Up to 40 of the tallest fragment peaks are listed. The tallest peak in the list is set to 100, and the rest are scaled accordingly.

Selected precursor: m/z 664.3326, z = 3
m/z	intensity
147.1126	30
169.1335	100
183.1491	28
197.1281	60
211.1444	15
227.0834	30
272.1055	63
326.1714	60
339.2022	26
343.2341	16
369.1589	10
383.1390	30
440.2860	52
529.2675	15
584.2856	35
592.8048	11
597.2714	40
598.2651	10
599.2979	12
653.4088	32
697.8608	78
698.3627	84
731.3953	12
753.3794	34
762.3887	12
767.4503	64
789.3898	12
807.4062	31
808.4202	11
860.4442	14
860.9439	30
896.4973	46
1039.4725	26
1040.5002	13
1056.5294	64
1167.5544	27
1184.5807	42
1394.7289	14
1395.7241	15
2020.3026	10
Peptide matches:
#1 C(pyrocam)KPVEPLQC(cam)ENGRPPVK, probability 75%
Observed mass: 1989.976 Da
Annotation: 147.1126 -> y1+; 343.2341 -> y3+; 440.2860 -> y4+; 653.4088 -> y6+; 767.4503 -> y7+; 896.4973 -> y8+; 1056.5294 -> y9+; 1184.5807 -> y10+; 1394.7289 -> y12+; 697.8608 -> y12++; 762.3887 -> y13++; 860.4442 -> y15++; 272.1055 -> b2+; 369.1589 -> b3+; 597.2714 -> b5+; 807.4062 -> b7+; 1167.5544 -> y10-NH3+; 584.2856 -> y10-NH3++; 753.3794 -> y13-H2O++; 789.3898 -> b7-H2O+; 169.1335 -> internal-PV-CO; 183.1491 -> internal-PL-CO; 197.1281 -> internal-PV; 211.1444 -> internal-PL; 326.1714 -> internal-PVE; 339.2022 -> internal-PLQ; 698.3627 -> y12++ 13C; 1395.7241 -> y12+ 13C

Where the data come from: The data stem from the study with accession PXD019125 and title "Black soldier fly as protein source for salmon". Species sampled: Salmo salar. enzyme=trypsin. Data were collected with HCD fragmentation on Q Exactive.